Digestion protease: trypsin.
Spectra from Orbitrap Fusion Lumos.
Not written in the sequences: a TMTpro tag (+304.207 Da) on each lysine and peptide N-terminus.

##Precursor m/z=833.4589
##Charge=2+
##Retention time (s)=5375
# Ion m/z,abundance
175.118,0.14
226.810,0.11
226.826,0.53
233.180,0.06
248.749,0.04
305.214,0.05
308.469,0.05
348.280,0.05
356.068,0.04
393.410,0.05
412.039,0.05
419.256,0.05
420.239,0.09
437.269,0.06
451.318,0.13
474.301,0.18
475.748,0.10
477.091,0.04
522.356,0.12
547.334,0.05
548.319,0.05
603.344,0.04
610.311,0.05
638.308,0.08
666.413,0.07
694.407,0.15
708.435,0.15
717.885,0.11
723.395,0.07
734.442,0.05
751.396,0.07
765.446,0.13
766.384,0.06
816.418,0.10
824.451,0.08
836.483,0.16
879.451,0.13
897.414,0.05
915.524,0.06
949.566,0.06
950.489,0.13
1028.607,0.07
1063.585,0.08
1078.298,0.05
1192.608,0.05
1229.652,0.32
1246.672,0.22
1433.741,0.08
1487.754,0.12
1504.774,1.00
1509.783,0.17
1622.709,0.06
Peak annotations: [(175.12, "y1"), (474.30, "y4"), (603.34, "y5"), (915.52, "y8"), (1028.61, "y9"), (1246.67, "y10"), (420.24, "b1"), (638.31, "b2"), (751.40, "b3"), (879.45, "b4"), (950.49, "b5"), (1192.61, "b7"), (1229.65, "y10-NH3"), (610.31, "a2"), (723.40, "a3"), (824.45, "p-H2O++"), (305.21, "intact tag")]
Likeliest peptide: DW(+31.99)LQAIESVIR, probability 90%
Mods: dioxidation on W2; Formula: C68[13C]7H121N17[15N]2O23; Monoisotopic mass: 1664.9058 Da; Matched intensity: 30%; Bonds covered: 8 of 10; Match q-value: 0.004; Neutral mass: 1664.903 Da; Order taken from the database: S8-I10